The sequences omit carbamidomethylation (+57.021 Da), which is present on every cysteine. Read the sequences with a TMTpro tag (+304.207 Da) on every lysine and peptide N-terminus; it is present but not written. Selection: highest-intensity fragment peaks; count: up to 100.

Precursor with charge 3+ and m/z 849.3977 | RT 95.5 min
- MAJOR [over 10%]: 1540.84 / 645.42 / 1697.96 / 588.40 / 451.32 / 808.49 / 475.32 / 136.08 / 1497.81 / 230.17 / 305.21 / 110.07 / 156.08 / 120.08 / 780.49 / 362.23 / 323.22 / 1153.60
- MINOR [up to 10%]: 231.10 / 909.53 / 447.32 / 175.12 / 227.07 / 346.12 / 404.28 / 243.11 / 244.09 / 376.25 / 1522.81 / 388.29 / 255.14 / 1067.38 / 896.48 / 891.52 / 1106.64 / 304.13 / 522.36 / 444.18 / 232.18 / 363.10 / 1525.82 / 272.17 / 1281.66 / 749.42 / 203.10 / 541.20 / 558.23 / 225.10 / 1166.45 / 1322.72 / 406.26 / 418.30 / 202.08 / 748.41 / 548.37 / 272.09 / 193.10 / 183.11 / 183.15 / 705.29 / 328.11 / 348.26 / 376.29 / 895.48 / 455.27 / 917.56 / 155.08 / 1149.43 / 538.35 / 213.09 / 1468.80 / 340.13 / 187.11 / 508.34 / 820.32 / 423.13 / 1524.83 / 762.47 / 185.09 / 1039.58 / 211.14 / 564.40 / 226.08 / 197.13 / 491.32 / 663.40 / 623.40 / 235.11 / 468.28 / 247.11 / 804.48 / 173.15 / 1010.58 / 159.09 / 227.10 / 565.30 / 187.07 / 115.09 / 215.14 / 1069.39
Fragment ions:
- 156.08: y1 +H
- 243.11: y2 +S
- 444.18: y4 +SN
- 558.23: y5 +N
- 705.29: y6 +F
- 820.32: y7 +D
- 1067.38: y9 +SC
- 1166.45: y10 +V
- 362.23: b1 +G
- 475.32: b2 +I
- 588.40: b3 +L
- 645.42: b4 +G
- 808.49: b5 +Y
- 909.53: b6 +T
- 1153.60: b8 +ED
- 1281.66: b9 +Q
- 225.10: y2-H2O
- 340.13: y3-NH3
- 541.20: y5-NH3
- 1149.43: y10-NH3
- 891.52: b6-H2O
- 447.32: a2
- 780.49: a5
- 328.11: int. TED-H2O
- 346.12: int. TED
- 363.10: int. SCD
- 423.13: int. CDF
- 110.07: imm(H)
- 120.08: imm(F)
- 136.08: imm(Y)
- 305.21: tag ion
Sequences that fit:
- GILGYTEDQVVSCDFNSNSH	very strong
Mods: only the fixed ones; Formula: C102[13C]7H165N27[15N]2O39S; Precursor error: -0.1 ppm; Bond coverage: 16 of 19; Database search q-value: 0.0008; Peptide ends: one end was not made by the enzyme

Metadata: Organism: Mus musculus. The sample: material: chondrocytes; extract: total protein (unenriched); fraction: 10. Cleavage enzyme: trypsin. Instrument for these spectra: Orbitrap Fusion Lumos.